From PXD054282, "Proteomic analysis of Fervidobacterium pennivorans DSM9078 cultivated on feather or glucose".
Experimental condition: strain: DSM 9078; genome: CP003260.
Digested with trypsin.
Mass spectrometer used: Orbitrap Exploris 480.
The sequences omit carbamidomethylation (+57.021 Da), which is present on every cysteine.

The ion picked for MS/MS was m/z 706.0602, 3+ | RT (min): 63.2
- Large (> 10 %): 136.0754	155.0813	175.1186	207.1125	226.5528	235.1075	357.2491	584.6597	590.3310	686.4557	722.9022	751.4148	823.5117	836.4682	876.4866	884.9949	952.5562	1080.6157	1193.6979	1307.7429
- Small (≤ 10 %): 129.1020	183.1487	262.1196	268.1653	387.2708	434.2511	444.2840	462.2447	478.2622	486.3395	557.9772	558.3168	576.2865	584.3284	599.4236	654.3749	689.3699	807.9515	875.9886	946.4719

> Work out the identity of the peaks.
175.1186 y1+ +R
387.2708 y3+ +LV
486.3395 y4+ +V
599.4236 y5+ +I
686.4557 y6+ +S
823.5117 y7+ +H
952.5562 y8+ +E
1080.6157 y9+ +Q
1193.6979 y10+ +L
1307.7429 y11+ +N
654.3749 y11++
722.9022 y12++ +H
751.4148 y13++ +G
807.9515 y14++ +I
836.4682 y15++ +G
884.9949 y16++ +P
590.3310 y16+++
235.1075 b2+ +AY
462.2447 b9++
875.9886 y16-H2O++
876.4866 y16-NH3++
207.1125 a2+
155.0813 int PG
268.1653 int IPG
576.2865 int PGIGHN
136.0754 immonium Y

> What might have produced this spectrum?
AYIPGIGHNLQEHSIVLVR
Match probability: 99%